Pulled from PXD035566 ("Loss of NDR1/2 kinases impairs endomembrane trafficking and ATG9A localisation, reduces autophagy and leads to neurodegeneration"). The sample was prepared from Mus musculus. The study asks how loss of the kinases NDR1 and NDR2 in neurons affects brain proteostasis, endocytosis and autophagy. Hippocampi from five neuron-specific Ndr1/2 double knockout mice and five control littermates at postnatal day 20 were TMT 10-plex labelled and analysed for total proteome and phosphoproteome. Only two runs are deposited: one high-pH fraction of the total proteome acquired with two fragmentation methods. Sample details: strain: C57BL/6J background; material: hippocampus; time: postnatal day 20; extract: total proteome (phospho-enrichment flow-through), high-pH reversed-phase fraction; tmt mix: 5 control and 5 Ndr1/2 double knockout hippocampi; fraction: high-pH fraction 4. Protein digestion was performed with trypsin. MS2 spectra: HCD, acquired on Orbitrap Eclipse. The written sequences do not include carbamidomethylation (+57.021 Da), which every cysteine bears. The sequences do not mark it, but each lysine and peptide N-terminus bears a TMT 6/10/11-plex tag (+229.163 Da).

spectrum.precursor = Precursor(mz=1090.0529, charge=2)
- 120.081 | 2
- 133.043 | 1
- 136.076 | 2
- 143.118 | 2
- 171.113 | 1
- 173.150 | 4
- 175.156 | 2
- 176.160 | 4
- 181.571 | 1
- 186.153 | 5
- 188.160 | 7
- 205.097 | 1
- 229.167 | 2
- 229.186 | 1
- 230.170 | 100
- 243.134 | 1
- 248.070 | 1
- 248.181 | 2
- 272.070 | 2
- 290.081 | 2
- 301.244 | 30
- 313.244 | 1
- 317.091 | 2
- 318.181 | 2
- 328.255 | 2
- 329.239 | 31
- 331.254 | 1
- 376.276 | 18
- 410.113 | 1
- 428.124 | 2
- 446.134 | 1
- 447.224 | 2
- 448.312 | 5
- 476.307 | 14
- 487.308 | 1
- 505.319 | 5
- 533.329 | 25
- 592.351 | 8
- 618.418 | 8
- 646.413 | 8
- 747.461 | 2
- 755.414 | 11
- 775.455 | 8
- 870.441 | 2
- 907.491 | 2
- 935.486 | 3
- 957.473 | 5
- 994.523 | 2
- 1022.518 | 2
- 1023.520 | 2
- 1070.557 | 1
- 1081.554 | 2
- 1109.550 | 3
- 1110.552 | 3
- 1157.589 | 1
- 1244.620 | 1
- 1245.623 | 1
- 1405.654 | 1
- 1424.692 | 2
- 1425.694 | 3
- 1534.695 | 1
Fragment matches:
230.170,tag ion
329.239,b1
301.244,a1
533.329,b3
376.276,y1
476.307,b2
755.414,y4
646.413,b4
775.455,b5
618.418,a4
592.351,y3
448.312,a2
957.473,y6
505.319,y2
935.486,b6
1110.552,b8 isotope
1109.550,b8
1023.520,b7 isotope
1022.518,b7
870.441,y5
136.076,imm Y
747.461,a5
907.491,a6
290.081,int. EC
272.070,int. EC-H2O
1081.554,a8
1424.692,b11
994.523,a7
120.081,imm F
143.118,int. GI-CO
318.181,int. FGI
447.224,int. FGIE
205.097,int. FG
1070.557,y7
1157.589,y8
1245.623,y9 isotope
171.113,int. GI
133.043,imm C(cam)
1244.620,y9
243.134,int. IE
248.070,int. CS
487.308,y2-H2O
Possible sequences:
- VFGIECSSISDYSEK (confident)
Modified residues: only the fixed ones | Theoretical neutral mass: 2178.0920 Da | Error: -0.4 ppm | Bond coverage: 14 of 14 | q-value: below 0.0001 | Protein: Protein arginine N-methyltransferase 8 (Prmt8, Q6PAK3) | Taxon: Mus musculus | Observed mass: 2178.091 Da